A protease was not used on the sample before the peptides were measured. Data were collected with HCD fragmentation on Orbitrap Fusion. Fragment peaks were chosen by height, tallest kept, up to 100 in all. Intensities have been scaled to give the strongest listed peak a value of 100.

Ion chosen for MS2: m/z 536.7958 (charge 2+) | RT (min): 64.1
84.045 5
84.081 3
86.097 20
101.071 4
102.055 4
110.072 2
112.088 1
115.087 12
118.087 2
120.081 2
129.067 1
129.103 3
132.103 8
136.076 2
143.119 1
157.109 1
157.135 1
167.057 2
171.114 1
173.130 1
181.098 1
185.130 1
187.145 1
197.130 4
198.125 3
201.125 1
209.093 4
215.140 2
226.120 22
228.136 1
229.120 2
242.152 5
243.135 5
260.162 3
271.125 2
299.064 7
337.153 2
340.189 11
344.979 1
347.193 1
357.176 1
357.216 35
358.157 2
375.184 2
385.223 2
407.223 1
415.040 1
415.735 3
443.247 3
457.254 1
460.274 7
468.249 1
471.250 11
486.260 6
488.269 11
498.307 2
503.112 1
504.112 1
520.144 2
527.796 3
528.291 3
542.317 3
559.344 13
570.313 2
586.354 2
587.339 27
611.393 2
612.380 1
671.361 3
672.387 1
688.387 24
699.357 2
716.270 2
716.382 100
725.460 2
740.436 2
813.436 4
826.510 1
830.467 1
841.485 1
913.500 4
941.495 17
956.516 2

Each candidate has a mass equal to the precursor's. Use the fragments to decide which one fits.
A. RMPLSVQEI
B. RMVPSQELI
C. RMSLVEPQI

Answer: C
Counting the matched b and y ions gives 5 for A, 4 for B and 12 for C.

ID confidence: secure, 99%
Peak annotations: immonium E-18 (84.045), immonium L/I (86.097), immonium Q (101.071), immonium E (102.055), immonium R-17 (112.088), y1 (132.103), int(SL-28) (173.130), int(PQ-28) (198.125), int(SL) (201.125), int(PQ) (226.120), int(VE) (229.120), y2-18 (242.152), y2-17 (243.135), y2 (260.162), b2-17 (271.125), y3-17 (340.189), a3 (347.193), b3-18 (357.176), y3 (357.216), b3-17 (358.157), b3 (375.184), b7^2 (407.223), a4 (460.274), y4-18 (468.249), b8^2 (471.250), y4 (486.260), b4 (488.269), precursor-18^2 (527.796), precursor-17^2 (528.291), a5 (559.344), b5-17 (570.313), b5 (587.339), a6 (688.387), b6-17 (699.357), b6 (716.382), b7 (813.436), a8 (913.500), b8 (941.495)